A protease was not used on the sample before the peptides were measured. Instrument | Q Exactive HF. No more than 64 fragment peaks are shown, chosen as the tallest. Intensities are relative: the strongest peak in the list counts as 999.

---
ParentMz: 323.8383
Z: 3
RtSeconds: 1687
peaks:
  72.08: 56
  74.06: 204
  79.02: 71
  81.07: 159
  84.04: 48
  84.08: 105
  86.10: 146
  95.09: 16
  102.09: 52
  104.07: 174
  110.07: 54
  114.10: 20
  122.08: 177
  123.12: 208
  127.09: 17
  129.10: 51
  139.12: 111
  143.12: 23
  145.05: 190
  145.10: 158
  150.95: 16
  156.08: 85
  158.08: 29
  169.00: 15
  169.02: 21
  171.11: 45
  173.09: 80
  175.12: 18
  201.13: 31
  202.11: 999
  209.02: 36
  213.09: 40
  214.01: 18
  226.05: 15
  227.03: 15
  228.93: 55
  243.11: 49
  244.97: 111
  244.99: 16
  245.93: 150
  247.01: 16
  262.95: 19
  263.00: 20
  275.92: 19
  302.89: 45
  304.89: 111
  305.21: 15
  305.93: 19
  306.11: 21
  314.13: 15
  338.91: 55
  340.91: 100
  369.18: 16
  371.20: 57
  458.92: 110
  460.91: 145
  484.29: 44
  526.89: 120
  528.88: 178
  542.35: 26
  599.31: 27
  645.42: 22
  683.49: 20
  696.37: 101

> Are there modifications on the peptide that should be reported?
No reportable modification.

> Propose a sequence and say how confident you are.
TATPDIKSH
ID confidence: 99%

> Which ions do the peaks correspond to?
74.06: a(1), 84.08: imm K-NH3, 86.10: imm L/I, 110.07: imm H, 145.10: a(2), 156.08: y(1), 173.09: b(2), 243.11: y(2), 371.20: y(3), 484.29: y(4), 696.37: y(6)

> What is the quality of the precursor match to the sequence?
A theoretical m/z of 323.8382 puts the error at +0.4 ppm.

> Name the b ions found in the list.
b2.